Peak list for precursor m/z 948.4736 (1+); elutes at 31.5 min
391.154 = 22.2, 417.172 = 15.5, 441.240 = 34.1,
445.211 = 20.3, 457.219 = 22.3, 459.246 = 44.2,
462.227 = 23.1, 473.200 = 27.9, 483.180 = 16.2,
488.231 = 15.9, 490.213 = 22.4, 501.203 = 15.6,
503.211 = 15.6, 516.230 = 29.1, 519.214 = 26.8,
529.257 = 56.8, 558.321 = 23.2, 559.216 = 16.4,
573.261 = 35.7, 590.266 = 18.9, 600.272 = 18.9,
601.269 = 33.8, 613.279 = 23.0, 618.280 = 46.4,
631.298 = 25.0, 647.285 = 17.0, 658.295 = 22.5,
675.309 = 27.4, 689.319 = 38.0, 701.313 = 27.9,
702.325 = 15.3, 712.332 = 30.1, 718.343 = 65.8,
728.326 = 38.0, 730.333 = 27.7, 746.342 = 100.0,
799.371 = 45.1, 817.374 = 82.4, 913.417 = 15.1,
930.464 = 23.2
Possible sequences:
1. GEGFVQGAAL (confidence 99%)
Calculated monoisotopic mass: 947.4712 Da | Bonds covered: 6 of 9 | Source protein: Zinc finger protein 787 (ZNF787, Q6DD87) | Location: 323-332 | Species: Homo sapiens | Order not shown by the fragments: G1-F4
Marked peaks: 391.154 -> b4, 459.246 -> y5, 462.227 -> a5, 490.213 -> b5, 558.321 -> y6, 600.272 -> b6-18, 601.269 -> b6-17, 618.280 -> b6, 658.295 -> b7-17, 675.309 -> b7, 718.343 -> a8, 728.326 -> b8-18, 746.342 -> b8, 799.371 -> b9-18, 817.374 -> b9, 930.464 -> precursor-18

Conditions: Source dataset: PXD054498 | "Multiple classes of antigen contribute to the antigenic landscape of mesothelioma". This sample is of Homo sapiens origin. Sample conditions: material: pleural effusion cells; clinical group: epithelioid malignant pleural mesothelioma; extract: HLA class I peptides (W6/32 immunoprecipitation). No protease step here; the peptides were measured undigested. Mass spectrometer used: Bruker Daltonics timsTOF series.